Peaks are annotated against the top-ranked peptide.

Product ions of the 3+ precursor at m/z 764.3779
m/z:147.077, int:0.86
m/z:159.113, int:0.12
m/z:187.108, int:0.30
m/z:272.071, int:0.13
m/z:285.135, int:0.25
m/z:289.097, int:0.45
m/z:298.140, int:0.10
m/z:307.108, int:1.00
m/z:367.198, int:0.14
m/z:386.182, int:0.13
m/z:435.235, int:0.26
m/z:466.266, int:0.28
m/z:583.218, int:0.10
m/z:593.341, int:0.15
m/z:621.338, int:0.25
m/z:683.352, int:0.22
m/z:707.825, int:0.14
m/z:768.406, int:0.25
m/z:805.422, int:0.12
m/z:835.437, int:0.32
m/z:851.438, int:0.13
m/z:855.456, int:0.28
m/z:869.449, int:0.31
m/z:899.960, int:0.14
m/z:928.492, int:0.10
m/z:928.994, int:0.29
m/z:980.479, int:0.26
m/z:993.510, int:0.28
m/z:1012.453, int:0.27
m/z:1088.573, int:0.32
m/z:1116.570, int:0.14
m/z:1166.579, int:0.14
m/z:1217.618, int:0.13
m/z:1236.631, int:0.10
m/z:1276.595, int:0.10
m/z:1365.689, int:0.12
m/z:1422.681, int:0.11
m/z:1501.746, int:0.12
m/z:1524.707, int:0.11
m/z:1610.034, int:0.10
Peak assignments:
147.077	y1
307.108	y2
583.218	y4
1012.453	y8
1422.681	y12
187.108	b2
621.338	b6
768.406	b7
869.449	b8
1166.579	b11
805.422	b15 2+
928.492	b17 2+
289.097	y2-H2O
367.198	b4-H2O
466.266	b5-H2O
851.438	b8-H2O
159.113	a2
593.341	a6
285.135	int HF
298.140	int PAE
386.182	int HFT
435.235	int PTVH
683.352	int PTVHFT
Best candidate: VSPTVHFTPAEISRSVFEC(cam)Q
Posterior probability: 99%
Modifications: carbamidomethylation on C19
Calculated monoisotopic mass: 2290.1052 Da
Error: +2.9 ppm
Matched intensity: 66%
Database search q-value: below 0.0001
From protein: Integrin alpha-X (Itgax, Q9QXH4)
Protein positions: 622-641
Species: Mus musculus
Order not shown by the fragments: V1-S2, P3-H6, P9-E11, S13-S15

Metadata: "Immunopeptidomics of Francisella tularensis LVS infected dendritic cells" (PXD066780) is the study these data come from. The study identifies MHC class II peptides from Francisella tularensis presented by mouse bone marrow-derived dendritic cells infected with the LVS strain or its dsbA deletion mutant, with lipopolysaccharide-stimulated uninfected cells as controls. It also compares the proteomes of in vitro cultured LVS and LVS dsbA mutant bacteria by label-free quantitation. No protease was used to prepare these peptides. Acquired on Q Exactive.